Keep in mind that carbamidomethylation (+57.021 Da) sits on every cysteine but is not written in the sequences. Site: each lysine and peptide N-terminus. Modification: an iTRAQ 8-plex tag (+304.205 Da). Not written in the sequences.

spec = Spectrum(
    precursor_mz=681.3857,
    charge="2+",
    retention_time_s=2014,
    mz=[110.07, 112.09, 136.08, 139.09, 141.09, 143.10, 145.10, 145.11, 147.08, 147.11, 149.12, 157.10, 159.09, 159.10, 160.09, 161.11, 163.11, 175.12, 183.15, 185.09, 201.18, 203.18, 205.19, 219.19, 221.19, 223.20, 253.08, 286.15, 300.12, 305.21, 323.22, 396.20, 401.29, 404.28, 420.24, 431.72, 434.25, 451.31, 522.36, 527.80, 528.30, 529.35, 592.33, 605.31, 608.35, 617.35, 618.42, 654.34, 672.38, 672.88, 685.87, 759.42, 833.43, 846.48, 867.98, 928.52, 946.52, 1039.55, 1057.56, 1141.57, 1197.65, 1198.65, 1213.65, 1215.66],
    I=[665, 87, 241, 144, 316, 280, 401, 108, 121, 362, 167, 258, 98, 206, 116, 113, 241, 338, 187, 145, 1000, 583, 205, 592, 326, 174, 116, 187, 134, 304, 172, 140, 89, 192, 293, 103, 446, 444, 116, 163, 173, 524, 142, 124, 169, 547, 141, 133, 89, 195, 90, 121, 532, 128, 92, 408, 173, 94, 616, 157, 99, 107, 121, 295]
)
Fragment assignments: 147.08 -> y1 | 529.35 -> y4 | 928.52 -> y8 | 605.31 -> b3 | 833.43 -> b5 | 946.52 -> b6 | 608.35 -> b8++ | 286.15 -> y2-NH3 | 672.38 -> precursor-H2O++ | 672.88 -> precursor-NH3++ | 112.09 -> Imm-R-NH3
Candidates:
#1 EGNLDIIRQ (prob. 98%)
Molecular formula: C51[13C]7H100N17[15N]O19
Precursor mass error: -3.6 ppm
Share of listed intensity explained: 17%
Backbone bonds with an ion: 5 of 8
Species: Penaeus vannamei

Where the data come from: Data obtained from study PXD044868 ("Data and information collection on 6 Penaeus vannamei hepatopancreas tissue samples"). Sample from Penaeus vannamei. Conditions of this sample: material: hepatopancreas; treatment: white spot syndrome virus infection; time: 12 h post infection. The proteins underwent trypsin digestion. Instrument of acquisition: Q Exactive HF.